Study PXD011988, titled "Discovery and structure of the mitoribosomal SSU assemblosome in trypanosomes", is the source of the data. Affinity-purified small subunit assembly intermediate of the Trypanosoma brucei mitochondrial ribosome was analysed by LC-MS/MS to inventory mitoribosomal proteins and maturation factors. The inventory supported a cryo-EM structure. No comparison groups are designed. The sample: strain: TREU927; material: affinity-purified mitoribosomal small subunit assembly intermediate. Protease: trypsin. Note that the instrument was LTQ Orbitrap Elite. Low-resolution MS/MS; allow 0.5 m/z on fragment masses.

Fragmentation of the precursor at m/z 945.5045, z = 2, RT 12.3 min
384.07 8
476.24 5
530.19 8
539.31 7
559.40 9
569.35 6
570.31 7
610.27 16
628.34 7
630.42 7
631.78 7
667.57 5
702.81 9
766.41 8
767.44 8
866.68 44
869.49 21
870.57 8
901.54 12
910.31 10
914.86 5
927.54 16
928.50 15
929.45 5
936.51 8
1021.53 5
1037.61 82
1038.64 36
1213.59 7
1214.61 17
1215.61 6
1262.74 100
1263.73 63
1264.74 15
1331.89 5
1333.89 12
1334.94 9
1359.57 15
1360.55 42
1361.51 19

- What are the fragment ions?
  539.31 → b6-H2O
559.40 → y5
610.27 → b7-H2O
628.34 → b7
630.42 → y6
631.78 → y13++
667.57 → y14++
702.81 → y15++
866.68 → y18++
869.49 → y9
870.57 → y9 13C
910.31 → y19++
936.51 → prec-H2O++
1021.53 → b11
1037.61 → y11
1038.64 → y11 13C
1262.74 → y13
1263.73 → y13 13C
1331.89 → b15
1333.89 → y14
1334.94 → y14 13C

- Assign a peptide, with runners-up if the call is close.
  ASPTEAAPKPAPAAAPVTSR (0.99)

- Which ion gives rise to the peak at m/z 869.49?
  It is y9 at m/z 869.49: the last 9 residues (PAAAPVTSR), charge 1+.

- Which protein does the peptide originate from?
  Dihydrolipoamide acetyltransferase component of pyruvate dehydrogenase complex (Tb11.01.3550, Q383B2), residues 128 to 147.

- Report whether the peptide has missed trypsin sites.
  There are none.

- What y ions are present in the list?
  y5, y6, y9, y11, y13, y14, y15, y18 and y19.